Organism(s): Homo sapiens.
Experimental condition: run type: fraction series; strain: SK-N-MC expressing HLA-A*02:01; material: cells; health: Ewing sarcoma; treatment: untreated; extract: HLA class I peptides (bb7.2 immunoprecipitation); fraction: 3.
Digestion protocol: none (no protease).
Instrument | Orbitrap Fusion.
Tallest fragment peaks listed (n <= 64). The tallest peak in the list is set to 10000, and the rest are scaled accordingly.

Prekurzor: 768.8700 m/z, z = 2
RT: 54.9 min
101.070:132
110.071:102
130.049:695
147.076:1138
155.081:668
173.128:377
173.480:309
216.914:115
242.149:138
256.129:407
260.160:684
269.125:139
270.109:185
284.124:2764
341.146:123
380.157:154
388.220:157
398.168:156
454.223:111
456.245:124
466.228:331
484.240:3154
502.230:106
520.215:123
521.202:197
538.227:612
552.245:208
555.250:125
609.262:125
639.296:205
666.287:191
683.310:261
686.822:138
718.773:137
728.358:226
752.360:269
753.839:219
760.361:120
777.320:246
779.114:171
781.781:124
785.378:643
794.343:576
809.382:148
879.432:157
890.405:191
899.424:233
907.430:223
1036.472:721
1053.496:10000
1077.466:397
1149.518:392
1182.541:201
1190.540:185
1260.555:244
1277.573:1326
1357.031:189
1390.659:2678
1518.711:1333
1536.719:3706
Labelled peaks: 147.076 -> y1, 260.160 -> y2, 388.220 -> y3, 728.358 -> y6, 785.378 -> y7, 899.424 -> y8, 1053.496 -> y10, 1182.541 -> y11, 484.240 -> b5, 752.360 -> b8, 809.382 -> b9, 1149.518 -> b12, 1277.573 -> b13, 1390.659 -> b14, 130.049 -> y1-NH3, 242.149 -> y2-H2O, 1036.472 -> y10-NH3, 466.228 -> b5-H2O, 1260.555 -> b13-NH3, 173.128 -> a2, 456.245 -> a5, 760.361 -> precursor-NH3++, 1536.719 -> precursor, 155.081 -> internal-PG, 269.125 -> internal-PGN, 270.109 -> internal-GPD, 284.124 -> internal-PGE, 341.146 -> internal-PDQ, 398.168 -> internal-EPGN, 538.227 -> internal-PGNGPD, 552.245 -> internal-PGEPGN, 101.070 -> imm Q
Putative peptide: SLPGEPGNGPDQQLQ (very strong, 99%)
Molecular formula: C64H101N19O25
Theoretical neutral mass: 1535.7216 Da
Explained intensity: 83%
Bonds covered: 8 of 14
Neutral mass: 1535.725 Da